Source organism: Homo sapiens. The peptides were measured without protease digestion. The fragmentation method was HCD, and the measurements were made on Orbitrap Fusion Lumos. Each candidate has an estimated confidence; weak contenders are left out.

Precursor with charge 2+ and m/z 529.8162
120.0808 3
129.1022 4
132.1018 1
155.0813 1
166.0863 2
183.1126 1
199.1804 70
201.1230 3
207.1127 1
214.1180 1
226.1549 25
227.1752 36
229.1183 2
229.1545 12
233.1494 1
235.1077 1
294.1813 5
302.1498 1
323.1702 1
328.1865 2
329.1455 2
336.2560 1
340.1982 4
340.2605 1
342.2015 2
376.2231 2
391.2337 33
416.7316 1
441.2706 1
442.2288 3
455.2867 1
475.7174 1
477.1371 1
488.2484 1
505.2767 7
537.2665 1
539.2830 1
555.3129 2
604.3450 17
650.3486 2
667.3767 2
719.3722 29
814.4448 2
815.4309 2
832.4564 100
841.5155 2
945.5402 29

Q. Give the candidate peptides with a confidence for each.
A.
- ILLDVNPKF, 99%

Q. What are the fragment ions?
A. y1 (166.0863); y2 (294.1813); y3 (391.2337); y4 (505.2767); y5 (604.3450); y6 (719.3722); y7 (832.4564); y7^2 (416.7316); y8 (945.5402); b2 (227.1752); b3 (340.2605); b4 (455.2867); y4-NH3 (488.2484); y7-H2O (814.4448); y7-NH3 (815.4309); a2 (199.1804); internal LD-CO (201.1230); internal VN (214.1180); internal PK (226.1549); internal LD (229.1183); internal LDV (328.1865); internal DVN (329.1455); internal NPK (340.1982); internal LLD (342.2015); internal LLDV (441.2706); internal LDVN (442.2288); imm(F) (120.0808)

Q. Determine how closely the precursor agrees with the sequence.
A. The computed m/z is 529.8159; the error is therefore +0.6 ppm.

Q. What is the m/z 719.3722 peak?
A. It is y6 at m/z 719.3722: the last 6 residues (DVNPKF), charge 1+.

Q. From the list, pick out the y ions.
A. y1, y2, y3, y4, y5, y6, y7 and y8.